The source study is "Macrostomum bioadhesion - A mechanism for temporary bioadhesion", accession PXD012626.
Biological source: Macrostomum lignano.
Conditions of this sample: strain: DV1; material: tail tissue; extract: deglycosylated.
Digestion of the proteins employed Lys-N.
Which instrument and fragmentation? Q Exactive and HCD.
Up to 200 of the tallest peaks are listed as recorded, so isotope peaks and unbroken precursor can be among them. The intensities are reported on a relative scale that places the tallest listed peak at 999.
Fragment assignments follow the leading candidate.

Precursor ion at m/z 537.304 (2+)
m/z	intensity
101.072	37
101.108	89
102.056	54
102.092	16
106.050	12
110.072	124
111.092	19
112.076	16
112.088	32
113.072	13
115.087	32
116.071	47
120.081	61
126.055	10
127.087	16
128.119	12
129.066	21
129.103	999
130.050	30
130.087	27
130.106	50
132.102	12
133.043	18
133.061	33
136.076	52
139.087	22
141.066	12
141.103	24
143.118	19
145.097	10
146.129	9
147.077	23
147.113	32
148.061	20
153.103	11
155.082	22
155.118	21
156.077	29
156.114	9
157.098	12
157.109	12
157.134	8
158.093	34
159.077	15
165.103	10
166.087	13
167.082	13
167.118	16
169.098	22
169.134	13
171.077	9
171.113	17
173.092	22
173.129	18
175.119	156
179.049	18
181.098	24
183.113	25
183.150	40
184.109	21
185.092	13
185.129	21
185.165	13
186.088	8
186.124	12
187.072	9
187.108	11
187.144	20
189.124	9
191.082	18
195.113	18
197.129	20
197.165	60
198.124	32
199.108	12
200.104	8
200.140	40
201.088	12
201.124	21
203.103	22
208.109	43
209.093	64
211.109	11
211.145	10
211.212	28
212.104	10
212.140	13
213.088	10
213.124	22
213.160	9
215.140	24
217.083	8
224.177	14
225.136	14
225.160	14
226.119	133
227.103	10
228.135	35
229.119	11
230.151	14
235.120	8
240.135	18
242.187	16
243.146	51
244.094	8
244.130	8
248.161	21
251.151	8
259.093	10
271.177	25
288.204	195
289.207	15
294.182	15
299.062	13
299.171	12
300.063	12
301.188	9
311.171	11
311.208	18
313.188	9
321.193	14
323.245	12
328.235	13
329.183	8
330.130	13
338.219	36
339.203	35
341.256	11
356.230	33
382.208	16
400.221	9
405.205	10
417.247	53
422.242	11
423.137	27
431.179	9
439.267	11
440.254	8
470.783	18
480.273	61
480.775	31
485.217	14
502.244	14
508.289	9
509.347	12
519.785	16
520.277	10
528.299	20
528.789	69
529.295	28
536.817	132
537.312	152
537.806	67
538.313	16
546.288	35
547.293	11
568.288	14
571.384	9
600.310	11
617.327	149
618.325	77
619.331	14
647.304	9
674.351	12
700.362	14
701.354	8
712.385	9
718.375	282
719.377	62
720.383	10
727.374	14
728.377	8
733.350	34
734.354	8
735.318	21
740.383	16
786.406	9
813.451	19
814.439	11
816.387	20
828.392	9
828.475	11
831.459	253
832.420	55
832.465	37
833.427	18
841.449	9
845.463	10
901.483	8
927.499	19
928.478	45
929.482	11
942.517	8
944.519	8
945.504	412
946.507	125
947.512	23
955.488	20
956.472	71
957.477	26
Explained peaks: y(1) (175.119); y(2) (288.204); y(3) (417.247); y(4) (546.288); y(5) (617.327); y(6) (718.375); y(7) (831.459); y(8) (945.504); b(2) (243.146); b(3) (356.230); b(6)++ (329.183); b(7) (786.406); y(1)-H2O (157.109); y(1)-NH3 (158.093); y(2)-NH3 (271.177); y(3)-NH3 (400.221); y(6)-H2O (700.362); y(6)-NH3 (701.354); y(7)-H2O (813.451); y(7)-NH3 (814.439); y(8)-H2O (927.499); y(8)-NH3 (928.478); b(2)-H2O (225.136); b(2)-NH3 (226.119); b(3)-H2O (338.219); b(3)-NH3 (339.203); b(4)-H2O (439.267); b(4)-NH3 (440.254); a(1) (101.108); a(3) (328.235); p-H2O++ (528.299); p-NH3++ (528.789); int(TA-CO) (145.097); int(TA-H2O) (155.082); int(TA) (173.092); int(LT-CO) (187.144); int(LT-H2O) (197.129); int(NL-CO) (200.140); int(AE) (201.088); int(LT) (215.140); int(NL) (228.135); int(EE) (259.093); int(AEE) (330.130); int(TAEE) (431.179); immonium E (102.056); immonium R-NH3 (112.088); y(2) isotope (289.207); p-NH3++ isotope (529.295); y(4) isotope (547.293); y(5) isotope (618.325); y(5) 2nd isotope (619.331); y(6) isotope (719.377); y(6) 2nd isotope (720.383); y(7) isotope (832.465); y(8)-NH3 isotope (929.482); y(8) isotope (946.507); y(8) 2nd isotope (947.512)
Putative peptide: KNLTAEELR, 99%
Monoisotopic mass: 1072.5877 Da
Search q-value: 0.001
Order not shown by the fragments: none